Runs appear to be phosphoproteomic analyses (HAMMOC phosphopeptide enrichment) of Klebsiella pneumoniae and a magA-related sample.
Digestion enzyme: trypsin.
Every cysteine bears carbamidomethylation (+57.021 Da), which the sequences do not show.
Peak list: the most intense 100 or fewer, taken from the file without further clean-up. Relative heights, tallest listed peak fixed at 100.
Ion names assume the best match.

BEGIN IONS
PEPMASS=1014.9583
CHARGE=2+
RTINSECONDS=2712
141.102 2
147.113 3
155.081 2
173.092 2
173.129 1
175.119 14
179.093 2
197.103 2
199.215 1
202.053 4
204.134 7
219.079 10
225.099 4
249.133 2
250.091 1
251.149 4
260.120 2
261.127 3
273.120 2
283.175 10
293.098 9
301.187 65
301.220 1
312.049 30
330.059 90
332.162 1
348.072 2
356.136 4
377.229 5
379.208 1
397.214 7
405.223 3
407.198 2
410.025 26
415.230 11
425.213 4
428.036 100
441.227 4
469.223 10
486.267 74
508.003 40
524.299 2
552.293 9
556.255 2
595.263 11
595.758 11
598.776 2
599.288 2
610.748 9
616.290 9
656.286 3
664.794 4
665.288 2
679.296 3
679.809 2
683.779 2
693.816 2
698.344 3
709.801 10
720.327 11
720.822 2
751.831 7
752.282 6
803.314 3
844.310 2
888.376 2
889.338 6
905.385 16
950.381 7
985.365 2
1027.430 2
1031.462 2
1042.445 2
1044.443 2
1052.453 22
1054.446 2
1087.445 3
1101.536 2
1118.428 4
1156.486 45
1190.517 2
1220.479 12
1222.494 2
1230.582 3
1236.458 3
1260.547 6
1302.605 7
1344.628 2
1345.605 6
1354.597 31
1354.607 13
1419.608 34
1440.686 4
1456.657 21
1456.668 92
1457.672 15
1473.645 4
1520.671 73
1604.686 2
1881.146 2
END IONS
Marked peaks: {"175.119": "y1 +R", "486.267": "y4 +PVD", "698.344": "y6 +PD", "1101.536": "y10", "1230.582": "y11 +E", "1345.605": "y12 +D", "1473.645": "y13 +Q", "1604.686": "y14 +M", "425.213": "b4", "556.255": "b5 +M", "273.120": "y2-NH3", "664.794": "y12-NH3++", "1456.657": "y13-NH3", "407.198": "b4-H2O", "1052.453": "b10-H2O", "173.129": "a2", "1457.672": "y13-NH3 isotope"}
Interpretation: TVSHMQDEAANFPDPVDR [good]
Modified residues: none; Monoisotopic mass: 2027.9007 Da; Precursor mass error: +0.7 ppm; Backbone bonds with an ion: 8 of 17; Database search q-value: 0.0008; Measured neutral mass: 2027.902 Da; Order taken from the database: T1-H4, A9-F12, P13-D14, P15-D17